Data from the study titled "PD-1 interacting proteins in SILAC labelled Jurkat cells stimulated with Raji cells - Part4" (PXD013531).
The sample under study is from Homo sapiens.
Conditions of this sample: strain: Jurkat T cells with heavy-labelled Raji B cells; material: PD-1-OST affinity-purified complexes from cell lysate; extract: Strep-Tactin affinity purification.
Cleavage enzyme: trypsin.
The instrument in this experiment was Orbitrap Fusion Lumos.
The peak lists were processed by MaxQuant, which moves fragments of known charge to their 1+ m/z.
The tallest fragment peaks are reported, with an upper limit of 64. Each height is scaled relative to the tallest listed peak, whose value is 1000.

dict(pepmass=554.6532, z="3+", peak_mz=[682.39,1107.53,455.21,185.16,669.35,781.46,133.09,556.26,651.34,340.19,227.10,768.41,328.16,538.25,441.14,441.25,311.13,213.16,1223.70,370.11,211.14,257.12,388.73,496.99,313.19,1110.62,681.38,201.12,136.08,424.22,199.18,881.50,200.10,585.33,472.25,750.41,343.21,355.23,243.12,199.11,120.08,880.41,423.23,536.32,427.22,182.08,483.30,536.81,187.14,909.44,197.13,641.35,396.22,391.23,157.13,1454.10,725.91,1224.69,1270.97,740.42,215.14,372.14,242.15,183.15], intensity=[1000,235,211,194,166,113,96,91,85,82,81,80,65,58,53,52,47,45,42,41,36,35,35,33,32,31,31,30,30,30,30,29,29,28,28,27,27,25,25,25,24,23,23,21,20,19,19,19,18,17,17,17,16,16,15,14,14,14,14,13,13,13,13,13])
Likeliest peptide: LVPELDTIVPLESTK[+8.0142]
Match probability: 0.99
Elemental formula: C69[13C]6H128N14[15N]2O25
Monoisotopic mass: 1660.9379 Da
Mass error: -0.0 ppm
Intensity explained: 64%
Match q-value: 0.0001
Taxon: Homo sapiens
Measured neutral mass: 1660.938 Da
Residues the ladder does not order: L1-V2, P3-E4, D6-T7, S13-K15
Peaks accounted for:
m/z 682.39: y6
m/z 455.21: internal-PELD
m/z 185.16: a2
m/z 669.35: internal-PELDTI
m/z 781.46: y7
m/z 556.26: internal-PELDT
m/z 340.19: internal-PEL
m/z 227.10: internal-PE
m/z 768.41: b7
m/z 213.16: b2
m/z 1223.70: y11
m/z 211.14: internal-PL
m/z 1110.62: y10
m/z 881.50: b8
m/z 585.33: y5
m/z 472.25: y4
m/z 750.41: b7-H2O
m/z 343.21: y3
m/z 199.11: internal-PE-CO
m/z 427.22: internal-PLES
m/z 187.14: internal-TI-CO
m/z 197.13: internal-VP
m/z 391.23: y7++
m/z 1224.69: y11 iso1
m/z 740.42: a7
m/z 215.14: internal-TI
m/z 183.15: internal-PL-CO